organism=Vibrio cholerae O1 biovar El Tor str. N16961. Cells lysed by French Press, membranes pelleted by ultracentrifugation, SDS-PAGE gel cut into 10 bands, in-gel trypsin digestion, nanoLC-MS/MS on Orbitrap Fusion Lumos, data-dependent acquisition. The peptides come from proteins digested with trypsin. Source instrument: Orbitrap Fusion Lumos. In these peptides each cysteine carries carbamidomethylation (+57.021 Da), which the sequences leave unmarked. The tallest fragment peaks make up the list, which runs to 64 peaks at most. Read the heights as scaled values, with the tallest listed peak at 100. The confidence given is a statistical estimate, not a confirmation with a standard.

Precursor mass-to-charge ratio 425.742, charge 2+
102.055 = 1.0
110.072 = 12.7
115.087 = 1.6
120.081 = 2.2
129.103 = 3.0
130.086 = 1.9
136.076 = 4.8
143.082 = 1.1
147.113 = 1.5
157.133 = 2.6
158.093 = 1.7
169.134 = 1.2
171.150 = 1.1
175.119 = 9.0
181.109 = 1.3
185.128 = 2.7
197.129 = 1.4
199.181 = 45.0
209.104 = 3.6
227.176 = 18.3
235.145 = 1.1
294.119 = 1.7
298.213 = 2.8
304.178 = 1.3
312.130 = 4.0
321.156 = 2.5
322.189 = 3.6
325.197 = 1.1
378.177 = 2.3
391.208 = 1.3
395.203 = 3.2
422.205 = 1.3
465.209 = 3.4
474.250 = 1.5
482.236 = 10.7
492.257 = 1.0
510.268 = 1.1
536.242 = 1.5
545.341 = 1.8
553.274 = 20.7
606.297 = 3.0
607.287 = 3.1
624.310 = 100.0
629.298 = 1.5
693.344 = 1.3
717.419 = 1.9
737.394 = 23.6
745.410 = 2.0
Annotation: [(624.310, "y6"), (199.181, "a2"), (737.394, "y7"), (553.274, "y5"), (227.176, "b2"), (482.236, "y4"), (175.119, "y1"), (136.076, "imm. Y"), (465.209, "y4-NH3"), (395.203, "y3"), (607.287, "y6-NH3"), (606.297, "y6-H2O"), (298.213, "b3"), (185.128, "internal LA"), (157.133, "internal LA-CO"), (321.156, "y2-NH3"), (378.177, "y3-NH3"), (158.093, "y1-NH3"), (115.087, "internal AA-CO"), (536.242, "y5-NH3"), (143.082, "internal AA")]
Proposed peptide: ILAASGYR [confident, 99%]
Backbone bonds with an ion: 6 of 7
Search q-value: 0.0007
Protein's organism: Vibrio cholerae
Measured neutral mass: 849.469 Da
Residues the ladder does not order: G6-Y7